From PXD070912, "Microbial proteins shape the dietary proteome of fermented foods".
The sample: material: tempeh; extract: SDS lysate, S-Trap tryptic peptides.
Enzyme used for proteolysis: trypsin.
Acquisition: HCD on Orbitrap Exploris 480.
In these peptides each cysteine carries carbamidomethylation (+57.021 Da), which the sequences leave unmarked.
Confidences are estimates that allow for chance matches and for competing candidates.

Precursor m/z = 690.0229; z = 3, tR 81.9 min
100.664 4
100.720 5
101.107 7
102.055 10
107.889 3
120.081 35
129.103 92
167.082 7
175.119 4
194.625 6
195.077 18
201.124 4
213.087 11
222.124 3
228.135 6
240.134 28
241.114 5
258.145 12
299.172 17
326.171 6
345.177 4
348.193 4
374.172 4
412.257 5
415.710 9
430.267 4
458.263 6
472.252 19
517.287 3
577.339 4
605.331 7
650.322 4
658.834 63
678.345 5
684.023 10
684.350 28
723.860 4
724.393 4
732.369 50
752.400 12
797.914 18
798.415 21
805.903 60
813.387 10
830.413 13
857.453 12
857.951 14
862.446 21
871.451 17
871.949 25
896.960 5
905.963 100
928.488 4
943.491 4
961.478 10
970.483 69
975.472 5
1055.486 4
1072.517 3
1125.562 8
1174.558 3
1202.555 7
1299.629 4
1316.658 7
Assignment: KESLFFPFELPSEERGR [99%]
Calculated mass: 2067.0425 Da; Mass error: +2.1 ppm; Backbone bonds with an ion: 11 of 16; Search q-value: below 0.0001; Observed mass: 2067.047 Da
Labelled peaks: y15^2+ at 905.963, y16^2+ at 970.483, y11^2+ at 658.834, y13^2+ at 805.903, y12^2+ at 732.369, imm(F) at 120.081, p-NH3^3+ at 684.350, b2-H2O at 240.134, y14^2+ at 862.446, y8^2+ at 472.252, y7 at 830.413, b6 at 752.400, b2 at 258.145, y7-NH3 at 813.387, p-H2O^3+ at 684.023, y16-H2O^2+ at 961.478, imm(E) at 102.055, y7^2+ at 415.710, b9 at 1125.562, y11 at 1316.658, a1 at 101.107, b5 at 605.331, b4 at 458.263, y3^2+ at 194.625, y15-H2O^2+ at 896.960, b3 at 345.177, internal SLF at 348.193, y8 at 943.491, internal PFE at 374.172, y11-NH3^2+ at 650.322, a4 at 430.267, y11-NH3 at 1299.629, y12-NH3^2+ at 723.860, y1 at 175.119, internal SL at 201.124, a5 at 577.339, y4 at 517.287